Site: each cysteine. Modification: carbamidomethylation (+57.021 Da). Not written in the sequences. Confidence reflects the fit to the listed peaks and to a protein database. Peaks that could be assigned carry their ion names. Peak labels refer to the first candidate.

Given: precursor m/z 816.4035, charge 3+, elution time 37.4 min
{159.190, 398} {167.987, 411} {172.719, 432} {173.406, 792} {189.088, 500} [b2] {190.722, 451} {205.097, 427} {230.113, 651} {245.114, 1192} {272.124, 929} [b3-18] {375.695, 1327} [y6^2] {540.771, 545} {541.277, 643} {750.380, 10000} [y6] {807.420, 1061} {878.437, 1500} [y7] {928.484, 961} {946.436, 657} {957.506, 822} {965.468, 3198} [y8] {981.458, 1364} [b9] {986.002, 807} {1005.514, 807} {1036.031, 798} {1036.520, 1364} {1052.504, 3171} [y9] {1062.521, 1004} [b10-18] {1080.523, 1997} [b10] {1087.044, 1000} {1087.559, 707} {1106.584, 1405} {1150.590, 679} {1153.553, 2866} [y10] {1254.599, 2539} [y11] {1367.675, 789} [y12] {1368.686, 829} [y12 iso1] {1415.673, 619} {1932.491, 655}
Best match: STTTNELYAVITTSSQPSEVYR
Estimated confidence: good, 90%
Other possibilities: none
Modified residues: none; Chemical formula: C105H167N27O40; Precursor mass error: +0.9 ppm; Share of listed intensity explained: 64%; Bonds covered: 9 of 21; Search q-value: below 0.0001; Source protein: Prolyl tripeptidyl peptidase (ptpA3, A0A0D8FQ80); Protein positions: 353-374; Measured neutral mass: 2446.189 Da; Stretches of unproven order: S1-T2, T3-A9, P17-R22

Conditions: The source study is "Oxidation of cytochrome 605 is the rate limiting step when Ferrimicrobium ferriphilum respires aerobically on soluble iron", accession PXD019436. Biological source: Ferrimicrobium acidiphilum DSM 19497. Conditions of this sample: strain: DSM 19497; material: cells. Protease used: trypsin. Data were collected with HCD fragmentation on Orbitrap Fusion.